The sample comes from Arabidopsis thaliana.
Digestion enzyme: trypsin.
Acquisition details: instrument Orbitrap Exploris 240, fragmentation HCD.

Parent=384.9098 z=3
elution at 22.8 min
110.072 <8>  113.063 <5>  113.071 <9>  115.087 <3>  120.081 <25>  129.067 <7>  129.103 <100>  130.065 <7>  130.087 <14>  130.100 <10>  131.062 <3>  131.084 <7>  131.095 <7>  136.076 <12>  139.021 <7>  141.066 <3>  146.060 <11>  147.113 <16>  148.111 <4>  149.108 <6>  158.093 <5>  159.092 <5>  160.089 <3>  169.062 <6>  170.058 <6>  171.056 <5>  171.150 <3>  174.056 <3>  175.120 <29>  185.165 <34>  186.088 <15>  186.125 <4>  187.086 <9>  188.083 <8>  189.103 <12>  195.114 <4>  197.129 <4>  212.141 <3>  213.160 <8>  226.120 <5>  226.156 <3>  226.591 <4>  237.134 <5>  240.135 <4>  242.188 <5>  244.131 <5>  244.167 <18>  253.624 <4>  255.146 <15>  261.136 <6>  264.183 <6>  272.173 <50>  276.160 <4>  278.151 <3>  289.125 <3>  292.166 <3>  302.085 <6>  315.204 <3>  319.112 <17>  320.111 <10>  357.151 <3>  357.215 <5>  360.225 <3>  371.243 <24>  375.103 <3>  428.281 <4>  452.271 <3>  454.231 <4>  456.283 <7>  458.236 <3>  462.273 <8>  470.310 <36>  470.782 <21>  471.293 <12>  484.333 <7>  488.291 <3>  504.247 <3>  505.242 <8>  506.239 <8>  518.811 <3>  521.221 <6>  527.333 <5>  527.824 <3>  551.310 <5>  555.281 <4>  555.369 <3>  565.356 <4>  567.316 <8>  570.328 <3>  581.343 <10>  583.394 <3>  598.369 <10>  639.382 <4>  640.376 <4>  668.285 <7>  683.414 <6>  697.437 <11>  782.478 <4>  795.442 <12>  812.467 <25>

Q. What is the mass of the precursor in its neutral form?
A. Neutral mass: 1151.708 Da; formula: (m/z − 1.00728) × 3.

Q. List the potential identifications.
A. VIKDVQVVPR
Reliability: 0.99

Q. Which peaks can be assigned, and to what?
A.
m/z 158.09: y1-NH3
m/z 175.12: y1
m/z 185.17: a2
m/z 186.13: y3++
m/z 213.16: b2
m/z 255.15: y2-NH3
m/z 272.17: y2
m/z 357.22: int. IKD
m/z 371.24: y3
m/z 456.28: b4
m/z 462.27: y8-NH3++
m/z 470.31: y4
m/z 470.78: y8++
m/z 518.81: y9-NH3++
m/z 527.33: y9++
m/z 581.34: y5-NH3
m/z 598.37: y5
m/z 683.41: b6
m/z 697.44: y6
m/z 782.48: b7
m/z 795.44: y7-NH3
m/z 812.47: y7

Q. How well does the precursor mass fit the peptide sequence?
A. The theoretical m/z is 384.9082, which gives an error of +4.3 ppm.